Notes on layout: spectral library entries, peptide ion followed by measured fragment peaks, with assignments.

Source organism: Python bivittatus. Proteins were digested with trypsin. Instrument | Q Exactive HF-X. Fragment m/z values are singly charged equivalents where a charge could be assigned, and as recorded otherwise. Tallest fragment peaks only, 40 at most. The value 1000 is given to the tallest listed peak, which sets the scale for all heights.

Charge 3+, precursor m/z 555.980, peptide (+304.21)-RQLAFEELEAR
1. 1666.926:851
2. 1535.790:194
3. 1509.802:1000
4. 1505.788:913
5. 1488.764:155
6. 1421.778:220
7. 1336.770:161
8. 1291.733:187 <b8+>
9. 1264.652:125
10. 1261.643:169
11. 1223.687:371
12. 1206.619:201
13. 1195.692:143
14. 1178.648:709 <b7+>
15. 1151.650:413
16. 1078.559:183
17. 1062.623:291
18. 1049.606:227 <b6+>
19. 1018.514:149
20. 965.475:210
21. 894.437:199
22. 893.434:125 <y7+>
23. 746.363:180 <y6+>
24. 685.431:146 <b3-NH3+>
25. 617.325:208 <y5+>
26. 614.384:199
27. 602.420:201
28. 572.347:375 <b2-NH3+>
29. 489.335:227
30. 488.283:221 <y4+>
31. 451.320:162
32. 376.252:154
33. 323.225:254
34. 246.156:938 <y2+>
35. 229.129:157 <y2-NH3+>
36. 175.119:574 <y1+>
37. 158.092:250 <y1-NH3+>
38. 120.081:287 <immonium F>
39. 112.087:132 <immonium R-NH3>
40. 110.072:801
Reliability: 0.99